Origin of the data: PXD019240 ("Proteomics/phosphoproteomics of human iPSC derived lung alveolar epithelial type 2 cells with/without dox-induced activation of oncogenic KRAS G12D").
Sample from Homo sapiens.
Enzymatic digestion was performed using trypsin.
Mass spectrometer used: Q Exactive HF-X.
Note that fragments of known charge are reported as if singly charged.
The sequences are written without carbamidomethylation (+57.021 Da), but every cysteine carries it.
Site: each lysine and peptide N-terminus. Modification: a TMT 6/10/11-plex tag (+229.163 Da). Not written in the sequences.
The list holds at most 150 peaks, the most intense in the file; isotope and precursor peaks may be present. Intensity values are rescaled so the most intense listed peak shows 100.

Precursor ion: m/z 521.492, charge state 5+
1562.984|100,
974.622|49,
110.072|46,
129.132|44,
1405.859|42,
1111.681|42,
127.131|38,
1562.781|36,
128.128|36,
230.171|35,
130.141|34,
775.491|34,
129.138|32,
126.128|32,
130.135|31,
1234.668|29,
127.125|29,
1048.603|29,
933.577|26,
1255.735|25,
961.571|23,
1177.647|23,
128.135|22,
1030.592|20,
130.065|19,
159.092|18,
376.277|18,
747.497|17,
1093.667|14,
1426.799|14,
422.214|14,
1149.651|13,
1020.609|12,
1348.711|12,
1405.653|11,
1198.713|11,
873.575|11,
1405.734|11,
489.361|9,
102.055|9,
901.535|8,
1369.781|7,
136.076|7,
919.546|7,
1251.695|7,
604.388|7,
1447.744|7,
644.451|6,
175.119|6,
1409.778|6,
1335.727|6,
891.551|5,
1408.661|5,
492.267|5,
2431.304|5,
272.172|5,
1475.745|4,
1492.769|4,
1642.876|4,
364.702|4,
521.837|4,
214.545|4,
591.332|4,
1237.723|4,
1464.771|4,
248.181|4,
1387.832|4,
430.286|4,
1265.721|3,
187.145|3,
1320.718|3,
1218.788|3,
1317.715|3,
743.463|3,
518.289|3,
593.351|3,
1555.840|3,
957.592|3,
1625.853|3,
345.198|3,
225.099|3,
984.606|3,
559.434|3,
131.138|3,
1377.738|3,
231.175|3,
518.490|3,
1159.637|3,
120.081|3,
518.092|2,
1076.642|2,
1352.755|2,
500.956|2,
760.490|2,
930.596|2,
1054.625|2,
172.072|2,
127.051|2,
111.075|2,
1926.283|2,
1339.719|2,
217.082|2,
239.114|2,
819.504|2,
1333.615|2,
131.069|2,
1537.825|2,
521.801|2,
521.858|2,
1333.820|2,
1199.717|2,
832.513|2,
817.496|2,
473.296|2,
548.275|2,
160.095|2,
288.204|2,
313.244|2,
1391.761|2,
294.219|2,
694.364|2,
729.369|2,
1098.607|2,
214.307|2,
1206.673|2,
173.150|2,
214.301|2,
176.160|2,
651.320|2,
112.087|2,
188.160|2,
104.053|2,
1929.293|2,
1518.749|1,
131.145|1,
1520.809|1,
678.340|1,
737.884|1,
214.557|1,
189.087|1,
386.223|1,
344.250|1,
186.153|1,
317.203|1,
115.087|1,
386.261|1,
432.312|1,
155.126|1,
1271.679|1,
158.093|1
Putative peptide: KGMWSEGNGSHTIRDLK - 0.99
Modified residues: only the fixed ones
Chemical formula: C105[13C]12H190N29[15N]3O32S
Matched intensity: 70%
Bond coverage: 16 of 16
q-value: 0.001
Protein's organism: Homo sapiens
Neutral mass: 2602.424 Da
Order not fixed by the main ion series: none
Assignments: 974.622 [y6], 110.072 [imm(H)], 129.132 [reporter ion], 1111.681 [y7], 127.131 [reporter ion], 128.128 [reporter ion], 230.171 [cleaved tag], 130.141 [reporter ion], 775.491 [b3], 129.138 [reporter ion], 126.128 [reporter ion], 130.135 [reporter ion], 1234.668 [b7], 127.125 [reporter ion], 1048.603 [b5], 933.577 [a4], 1255.735 [y9], 961.571 [b4], 1177.647 [b6], 128.135 [reporter ion], 1030.592 [b5-18], 159.092 [imm(W)], 376.277 [y1], 747.497 [a3], 1093.667 [y7-18], 1426.799 [y11], 1149.651 [a6], 1020.609 [a5], 1348.711 [b8], 1198.713 [y8], 873.575 [y5], 1405.734 [b9], 489.361 [y2], 102.055 [imm(E)], 1369.781 [y10], 604.388 [y3], 644.451 [b2], 1409.778 [y11-17], 1475.745 [b10-17], 1492.769 [b10], 1642.876 [y13], 1237.723 [y9-18], 1464.771 [a10], 1320.718 [a8], 743.463 [y4-17], 518.289 [prec-17^5 M+1], 1555.840 [y12], 957.592 [y6-17], 1625.853 [y13-17], 225.099 [internal-SH], 559.434 [a1], 131.138 [reporter ion], 1377.738 [a9], 231.175 [cleaved tag M+1], 518.490 [prec-17^5 M+2], 1159.637 [b6-18], 518.092 [prec-17^5], 1352.755 [y10-17], 760.490 [y4], 172.072 [internal-GN], 111.075 [imm(H) M+1], 217.082 [internal-SE], 239.114 [internal-HT], 1537.825 [y12-18], 1199.717 [y8 M+1], 160.095 [imm(W) M+1], 294.219 [b1^2], 694.364 [b9-18^2], 1206.673 [a7], 112.087 [imm(R-17)], 104.053 [imm(M)], 131.145 [reporter ion], 737.884 [b10-18^2], 189.087 [internal-SE-28]